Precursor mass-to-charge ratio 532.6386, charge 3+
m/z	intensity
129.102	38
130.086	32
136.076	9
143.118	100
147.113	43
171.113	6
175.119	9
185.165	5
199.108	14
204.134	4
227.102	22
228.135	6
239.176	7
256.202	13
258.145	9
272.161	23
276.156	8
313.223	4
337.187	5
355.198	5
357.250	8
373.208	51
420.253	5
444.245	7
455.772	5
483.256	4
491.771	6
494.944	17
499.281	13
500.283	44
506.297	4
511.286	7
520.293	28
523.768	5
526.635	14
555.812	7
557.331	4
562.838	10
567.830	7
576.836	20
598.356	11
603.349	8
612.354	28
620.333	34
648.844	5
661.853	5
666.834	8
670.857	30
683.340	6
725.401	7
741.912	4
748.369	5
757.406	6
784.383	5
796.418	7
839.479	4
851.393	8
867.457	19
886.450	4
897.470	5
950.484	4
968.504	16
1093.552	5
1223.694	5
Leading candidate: IK[Methyl]TPGGK[Methyl]EAELAPEK (90%)
PTMs: methylation on K2 and methylation on K7; Theoretical neutral mass: 1594.8930 Da; Precursor mass error: +0.6 ppm; Share of listed intensity explained: 61%; Backbone bonds with an ion: 11 of 14; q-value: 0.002; Precursor neutral mass: 1594.894 Da
Fragment assignments:
129.102	38	y1-H2O
130.086	32	y1-NH3
136.076	9	?
143.118	100	?
147.113	43	y1
171.113	6	int TP-CO
175.119	9	?
185.165	5	?
199.108	14	int TP
204.134	4	?
227.102	22	int PE
228.135	6	?
239.176	7	b2-NH3
256.202	13	b2
258.145	9	y2-H2O
272.161	23	int K[Methyl]E
276.156	8	y2
313.223	4	?
337.187	5	?
355.198	5	y3-H2O
357.250	8	b3
373.208	51	y3
420.253	5	b8++
444.245	7	y4
455.772	5	b9++
483.256	4	int PGGK[Methyl]E
491.771	6	?
494.944	17	y14+++
499.281	13	?
500.283	44	?
506.297	4	?
511.286	7	b10-H2O++
520.293	28	b10++
523.768	5	?
526.635	14	p-H2O+++
555.812	7	?
557.331	4	y5
562.838	10	?
567.830	7	b11-H2O++
576.836	20	b11++
598.356	11	?
603.349	8	b12-H2O++
612.354	28	b12++
620.333	34	y12++
648.844	5	?
661.853	5	y13-H2O++
666.834	8	?
670.857	30	y13++
683.340	6	?
725.401	7	b14++
741.912	4	y14++
748.369	5	?
757.406	6	y7
784.383	5	?
796.418	7	?
839.479	4	?
851.393	8	?
867.457	19	?
886.450	4	y8
897.470	5	?
950.484	4	?
968.504	16	?
1093.552	5	?
1223.694	5	b12

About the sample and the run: Conditions of this sample: organism: Metallosphaera javensis; material: whole cells; treatment: none (host monoculture). The digesting enzyme was trypsin. The peptide ions were fragmented by HCD; the mass spectrometer was Orbitrap Exploris 480.